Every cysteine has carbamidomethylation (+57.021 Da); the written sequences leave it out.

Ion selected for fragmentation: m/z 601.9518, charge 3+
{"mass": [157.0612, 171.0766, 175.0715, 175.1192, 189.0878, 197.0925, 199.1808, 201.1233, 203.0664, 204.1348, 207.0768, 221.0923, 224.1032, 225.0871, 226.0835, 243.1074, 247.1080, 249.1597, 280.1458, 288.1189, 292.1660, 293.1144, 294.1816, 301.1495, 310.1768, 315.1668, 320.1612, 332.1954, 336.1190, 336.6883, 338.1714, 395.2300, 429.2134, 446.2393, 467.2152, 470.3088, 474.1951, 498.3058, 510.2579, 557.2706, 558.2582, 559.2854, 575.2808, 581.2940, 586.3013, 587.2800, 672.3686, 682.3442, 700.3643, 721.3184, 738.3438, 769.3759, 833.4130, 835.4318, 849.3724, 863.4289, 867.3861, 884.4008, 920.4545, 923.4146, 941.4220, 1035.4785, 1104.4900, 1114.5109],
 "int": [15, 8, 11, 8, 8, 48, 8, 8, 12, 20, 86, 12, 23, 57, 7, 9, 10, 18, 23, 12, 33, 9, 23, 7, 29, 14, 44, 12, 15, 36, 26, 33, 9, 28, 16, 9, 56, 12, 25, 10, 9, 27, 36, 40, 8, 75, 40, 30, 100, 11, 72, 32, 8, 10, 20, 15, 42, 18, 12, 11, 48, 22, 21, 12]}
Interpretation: SDDRIIYGDSTADTFK
Probability: 99%
Modifications: none | Elemental formula: C77H118N20O30 | Calculated monoisotopic mass: 1802.8323 Da | Error: +0.7 ppm | Explained intensity: 45% | Bond coverage: 12 of 15 | Measured neutral mass: 1802.834 Da | Termini: one end was not made by the enzyme | Stretches of unproven order: S1-D2, D3-R4, F15-K16
Fragment assignments:
| m/z | ion |
|---|---|
| 294.1816 | y2 |
| 395.2300 | y3 |
| 510.2579 | y4 |
| 581.2940 | y5 |
| 682.3442 | y6 |
| 769.3759 | y7 |
| 884.4008 | y8 |
| 941.4220 | y9 |
| 1104.4900 | y10 |
| 203.0664 | b2 |
| 474.1951 | b4 |
| 587.2800 | b5 |
| 700.3643 | b6 |
| 863.4289 | b7 |
| 920.4545 | b8 |
| 1035.4785 | b9 |
| 923.4146 | y9-H2O |
| 175.0715 | a2 |
| 559.2854 | a5 |
| 672.3686 | a6 |
| 835.4318 | a7 |
| 288.1189 | int. TAD |
| 336.1190 | int. YGD |
| 498.3058 | int. DRII |

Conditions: The specimen is from Bombyx mori. Digested with trypsin. The measurements used Orbitrap Exploris 480 as the mass spectrometer and HCD for fragmentation.